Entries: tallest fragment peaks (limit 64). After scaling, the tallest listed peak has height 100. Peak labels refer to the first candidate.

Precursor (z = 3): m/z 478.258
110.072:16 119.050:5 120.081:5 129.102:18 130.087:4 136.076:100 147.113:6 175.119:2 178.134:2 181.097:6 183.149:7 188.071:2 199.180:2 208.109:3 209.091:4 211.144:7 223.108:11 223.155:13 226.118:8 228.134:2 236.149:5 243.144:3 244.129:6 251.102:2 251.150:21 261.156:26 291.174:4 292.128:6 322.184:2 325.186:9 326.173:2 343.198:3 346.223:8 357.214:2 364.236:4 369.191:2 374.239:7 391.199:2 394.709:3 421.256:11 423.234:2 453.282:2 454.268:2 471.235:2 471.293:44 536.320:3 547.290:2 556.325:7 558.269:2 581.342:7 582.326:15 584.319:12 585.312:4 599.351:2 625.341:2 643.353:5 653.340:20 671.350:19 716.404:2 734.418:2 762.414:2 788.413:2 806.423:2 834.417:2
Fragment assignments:
- immonium H, 110.072
- y1-H2O, 129.102
- y1-NH3, 130.087
- immonium Y, 136.076
- y1, 147.113
- int(PL-CO), 183.149
- int(PL), 211.144
- int(YS-CO), 223.108
- a2, 223.155
- int(QP), 226.118
- int(LN), 228.134
- y4^2, 236.149
- y2-H2O, 243.144
- y2-NH3, 244.129
- int(YS), 251.102
- b2, 251.150
- y2, 261.156
- int(YQ), 292.128
- int(PLN), 325.186
- b3-H2O, 346.223
- y3-NH3, 357.214
- b3, 364.236
- y3, 374.239
- b4, 421.256
- y4-H2O, 453.282
- y4-NH3, 454.268
- y4, 471.293
- a5, 556.325
- y5-NH3, 582.326
- b5, 584.319
- y5, 599.351
- a6, 643.353
- b6-H2O, 653.340
- b6, 671.350
- y6, 762.414
- a7, 806.423
- b7, 834.417
Peptide call: HLLGYSYQPLNK
Probability correct: 99%
Elemental formula: C67H101N17O18
Intensity explained: 85%
Bond coverage: 10 of 11
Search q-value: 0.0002
Protein match: Uncharacterized protein (GEV33_014425, A0A8J6H507)
Stretches of unproven order: H1-L2

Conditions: Species sampled: Tenebrio molitor. Recorded for this sample: material: ovary; time: 1 days post-eclosion. Proteolysis was carried out with trypsin. The peptide ions were fragmented by HCD; the mass spectrometer was Q Exactive HF.